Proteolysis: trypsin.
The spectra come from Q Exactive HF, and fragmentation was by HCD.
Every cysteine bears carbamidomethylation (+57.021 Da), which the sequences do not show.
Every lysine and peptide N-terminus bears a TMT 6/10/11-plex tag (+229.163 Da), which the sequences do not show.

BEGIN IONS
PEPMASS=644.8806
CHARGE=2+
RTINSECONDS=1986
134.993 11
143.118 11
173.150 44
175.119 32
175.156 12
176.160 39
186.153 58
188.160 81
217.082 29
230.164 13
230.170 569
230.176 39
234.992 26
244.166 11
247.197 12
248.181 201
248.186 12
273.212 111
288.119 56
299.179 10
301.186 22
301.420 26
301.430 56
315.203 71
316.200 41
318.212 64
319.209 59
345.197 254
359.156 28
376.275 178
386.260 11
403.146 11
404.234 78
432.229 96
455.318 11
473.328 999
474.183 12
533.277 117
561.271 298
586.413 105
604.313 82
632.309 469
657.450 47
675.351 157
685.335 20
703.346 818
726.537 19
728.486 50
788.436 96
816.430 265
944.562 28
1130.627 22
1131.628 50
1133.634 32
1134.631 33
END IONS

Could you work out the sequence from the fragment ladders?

Precursor (2+) at m/z 644.8806: neutral mass 1287.747 Da.

Starting from water plus a proton (19.018), the y series reads from the C-terminus:
y1 376.275: +357.257 = K(+229.16)
y2 473.328: +97.053 = P
y3 586.413: +113.085 = L/I
y4 657.450: +71.037 = A
y5 728.486: +71.036 = A
y7 944.562: +216.076 = maybe D + T, or E + S; order not shown
Subtracting the last y ion from MH+: 344.19 = D with the terminal +229.16

b series, N-terminal end first, starting from the mass of a proton (1.007):
b1 345.197: +344.190 = D with the terminal +229.16
b2 432.229: +87.032 = S
b3 561.271: +129.042 = maybe E
b4 632.309: +71.038 = A
b5 703.346: +71.037 = A
b6 816.430: +113.084 = L/I
Delta (MH+ - H2O - last b): 454.31 = maybe K(+229.16) + P; order not shown

So far the sequence reads DS(129.042 Da)AALPK, with masses in place of the unread parts. L stands for leucine or isoleucine, which have the same mass.

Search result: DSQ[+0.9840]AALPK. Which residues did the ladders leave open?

Q[+0.9840] weighs 129.043, for the gap of 129.042.
Calculated mass 1287.744 Da; observed 1287.747 Da.

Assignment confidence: 0.99
Labelled peaks: {"y2+": 473.328, "b5+": 703.346, "intact tag": 230.170, "b4+": 632.309, "b3+": 561.271, "b6+": 816.430, "b1+": 345.197, "y1+": 376.275, "a5+": 675.351, "a3+": 533.277, "y3+": 586.413, "b2+": 432.229, "a6+": 788.436, "a4+": 604.313, "a2+": 404.234, "int(SQ[+0.9840]A)": 288.119, "y5+": 728.486, "y4+": 657.450, "int(SQ[+0.9840])": 217.082, "int(SQ[+0.9840]AA)": 359.156, "y7+": 944.562, "b5-H2O+": 685.335, "y2-H2O+": 455.318}